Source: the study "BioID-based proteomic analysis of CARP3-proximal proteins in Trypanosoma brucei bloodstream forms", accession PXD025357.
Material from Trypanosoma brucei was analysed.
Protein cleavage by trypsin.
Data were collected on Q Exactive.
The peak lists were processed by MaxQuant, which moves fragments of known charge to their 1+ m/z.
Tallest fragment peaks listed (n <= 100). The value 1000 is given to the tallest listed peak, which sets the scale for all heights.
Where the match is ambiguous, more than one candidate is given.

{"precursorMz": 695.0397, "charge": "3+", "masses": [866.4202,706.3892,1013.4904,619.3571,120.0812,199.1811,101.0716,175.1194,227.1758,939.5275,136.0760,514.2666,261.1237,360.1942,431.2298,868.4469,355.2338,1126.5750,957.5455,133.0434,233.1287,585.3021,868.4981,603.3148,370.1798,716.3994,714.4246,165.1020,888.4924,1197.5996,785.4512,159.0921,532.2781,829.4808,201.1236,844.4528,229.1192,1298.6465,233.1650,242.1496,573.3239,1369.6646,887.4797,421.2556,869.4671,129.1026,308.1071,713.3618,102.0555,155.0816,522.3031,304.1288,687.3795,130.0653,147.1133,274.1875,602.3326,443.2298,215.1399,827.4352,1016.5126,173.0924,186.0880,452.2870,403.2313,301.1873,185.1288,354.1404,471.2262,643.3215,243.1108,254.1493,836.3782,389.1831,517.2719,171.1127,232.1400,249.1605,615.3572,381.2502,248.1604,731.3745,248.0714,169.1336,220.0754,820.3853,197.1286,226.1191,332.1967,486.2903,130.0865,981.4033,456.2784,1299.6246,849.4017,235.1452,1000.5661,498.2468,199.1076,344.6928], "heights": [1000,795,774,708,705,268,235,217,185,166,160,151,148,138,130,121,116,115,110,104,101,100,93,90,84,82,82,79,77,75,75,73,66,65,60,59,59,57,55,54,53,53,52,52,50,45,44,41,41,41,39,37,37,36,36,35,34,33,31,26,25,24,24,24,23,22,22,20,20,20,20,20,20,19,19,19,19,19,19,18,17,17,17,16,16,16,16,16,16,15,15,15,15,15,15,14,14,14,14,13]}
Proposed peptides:
#1 LLQPYVATALFC[+57.0215]SPTFVR | near certain, 99%
PTMs: carbamidomethylation on C12
Chemical formula: C98H151N23O25S
Calculated monoisotopic mass: 2082.0972 Da
Bonds covered: 16 of 17
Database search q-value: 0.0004
Precursor neutral mass: 2082.097 Da
Annotation: 101.0716 -> Q immonium, 120.0812 -> F immonium, 133.0434 -> C(cam) immonium, 136.0760 -> Y immonium, 155.0816 -> internal AT-H2O, 171.1127 -> internal VA, 173.0924 -> internal AT, 175.1194 -> y(1), 185.1288 -> internal AL, 199.1076 -> internal PT, 199.1811 -> a(2), 220.0754 -> internal C[+57.0215]S-CO, 226.1191 -> internal QP, 227.1758 -> b(2), 233.1287 -> internal PY-CO, 242.1496 -> internal LQ, 248.0714 -> internal C[+57.0215]S, 261.1237 -> internal PY, 274.1875 -> y(2), 308.1071 -> internal FC[+57.0215], 332.1967 -> internal ALF, 344.6928 -> y(6)-H2O²⁺, 355.2338 -> b(3), 360.1942 -> internal PYV, 389.1831 -> internal QPY, 421.2556 -> y(3), 431.2298 -> internal PYVA, 452.2870 -> b(4), 498.2468 -> y(8)-H2O²⁺, 522.3031 -> y(4), 532.2781 -> internal PYVAT, 602.3326 -> y(5)-NH3, 603.3148 -> internal PYVATA, 615.3572 -> b(5), 619.3571 -> y(5), 706.3892 -> y(6), 714.4246 -> b(6), 785.4512 -> b(7), 849.4017 -> y(7)-NH3, 866.4202 -> y(7), 868.4981 -> b(8)-H2O, 869.4671 -> b(8)-NH3, 939.5275 -> b(9)-H2O, 957.5455 -> b(9), 1013.4904 -> y(8), 1126.5750 -> y(9), 1197.5996 -> y(10), 1298.6465 -> y(11)